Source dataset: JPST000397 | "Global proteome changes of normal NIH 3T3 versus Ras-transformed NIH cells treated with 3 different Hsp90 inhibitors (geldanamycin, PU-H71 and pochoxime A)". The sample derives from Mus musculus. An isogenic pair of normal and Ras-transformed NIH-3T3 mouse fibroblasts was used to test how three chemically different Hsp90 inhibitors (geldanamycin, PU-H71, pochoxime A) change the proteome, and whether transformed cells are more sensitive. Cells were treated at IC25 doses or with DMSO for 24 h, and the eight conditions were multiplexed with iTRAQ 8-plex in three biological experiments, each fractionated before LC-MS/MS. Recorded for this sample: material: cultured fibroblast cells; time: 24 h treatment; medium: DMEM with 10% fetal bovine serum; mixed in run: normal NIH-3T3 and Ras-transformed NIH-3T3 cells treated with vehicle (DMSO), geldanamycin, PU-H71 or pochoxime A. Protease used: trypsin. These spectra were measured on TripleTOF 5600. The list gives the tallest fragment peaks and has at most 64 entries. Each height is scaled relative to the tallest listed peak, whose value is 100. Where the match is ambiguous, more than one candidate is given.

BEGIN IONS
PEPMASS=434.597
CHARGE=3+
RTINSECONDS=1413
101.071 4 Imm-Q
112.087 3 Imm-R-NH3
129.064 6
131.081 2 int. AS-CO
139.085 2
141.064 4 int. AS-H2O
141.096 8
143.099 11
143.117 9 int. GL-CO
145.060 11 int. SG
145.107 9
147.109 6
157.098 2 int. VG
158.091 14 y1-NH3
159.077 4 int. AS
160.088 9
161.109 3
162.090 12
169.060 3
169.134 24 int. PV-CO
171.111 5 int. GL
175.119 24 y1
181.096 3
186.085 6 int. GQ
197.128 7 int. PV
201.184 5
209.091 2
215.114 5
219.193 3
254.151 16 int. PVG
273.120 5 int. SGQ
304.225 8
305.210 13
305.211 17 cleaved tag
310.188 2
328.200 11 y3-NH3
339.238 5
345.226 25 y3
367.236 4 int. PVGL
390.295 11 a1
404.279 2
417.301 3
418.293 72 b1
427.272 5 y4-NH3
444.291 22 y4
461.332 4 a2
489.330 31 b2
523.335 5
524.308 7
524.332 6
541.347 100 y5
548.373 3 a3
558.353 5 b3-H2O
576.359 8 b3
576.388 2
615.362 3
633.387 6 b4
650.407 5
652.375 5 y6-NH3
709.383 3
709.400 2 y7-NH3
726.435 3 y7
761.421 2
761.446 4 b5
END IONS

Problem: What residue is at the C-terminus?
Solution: R = arginine.

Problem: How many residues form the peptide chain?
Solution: 10 residues long.

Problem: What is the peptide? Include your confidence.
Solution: [iTRAQ8plex]-LASGQPVGLR
P(correct): 99%
Other possibilities: none in contention